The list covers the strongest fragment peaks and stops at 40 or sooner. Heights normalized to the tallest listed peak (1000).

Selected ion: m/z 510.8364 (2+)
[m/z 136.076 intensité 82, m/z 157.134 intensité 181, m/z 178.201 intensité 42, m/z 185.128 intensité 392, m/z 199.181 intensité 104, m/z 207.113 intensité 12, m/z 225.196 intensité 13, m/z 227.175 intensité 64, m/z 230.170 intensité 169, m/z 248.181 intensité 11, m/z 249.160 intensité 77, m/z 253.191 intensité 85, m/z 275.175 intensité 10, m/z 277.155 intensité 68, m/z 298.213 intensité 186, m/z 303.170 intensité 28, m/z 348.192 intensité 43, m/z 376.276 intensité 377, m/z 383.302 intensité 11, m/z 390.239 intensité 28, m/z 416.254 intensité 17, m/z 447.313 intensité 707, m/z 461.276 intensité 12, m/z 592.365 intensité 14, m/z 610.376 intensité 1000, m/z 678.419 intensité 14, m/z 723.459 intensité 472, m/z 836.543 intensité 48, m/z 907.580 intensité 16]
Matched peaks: 376.28 (y1) | 447.31 (y2) | 610.38 (y3) | 723.46 (y4) | 836.54 (y5) | 907.58 (y6) | 185.13 (b2) | 298.21 (b3) | 592.37 (y3-H2O) | 157.13 (a2) | 199.18 (internal-IL-CO) | 227.18 (internal-IL) | 249.16 (internal-LY-CO) | 277.16 (internal-LY) | 348.19 (internal-LYA) | 390.24 (internal-ILY) | 461.28 (internal-AILY) | 136.08 (immonium Y) | 230.17 (whole tag)
Sequence: LAILYAK(+229.16)
Conf.: firm
PTMs: a TMT 6/10/11-plex tag on K7
Chemical formula: C47[13C]4H86N9[15N]O11
Theoretical neutral mass: 1019.6582 Da
Precursor error: +0.0 ppm
Share of listed intensity explained: 94%
Backbone bonds with an ion: 6 of 6
Protein match: Hsc70-interacting protein (St13, Q99L47)
Location: 146-152
Order taken from the database: none

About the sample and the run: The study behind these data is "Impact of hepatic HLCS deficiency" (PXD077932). The sample derives from Mus musculus. Sample conditions: run type: fraction series; material: liver; genotype: Hlcs floxed; time: 24 h fasted; tmt mix: eGFP-injected control and iCre-injected Hlcs liver knockout; fraction: 9. Enzyme: trypsin. The instrument was Orbitrap Fusion Lumos, and the fragmentation method was HCD.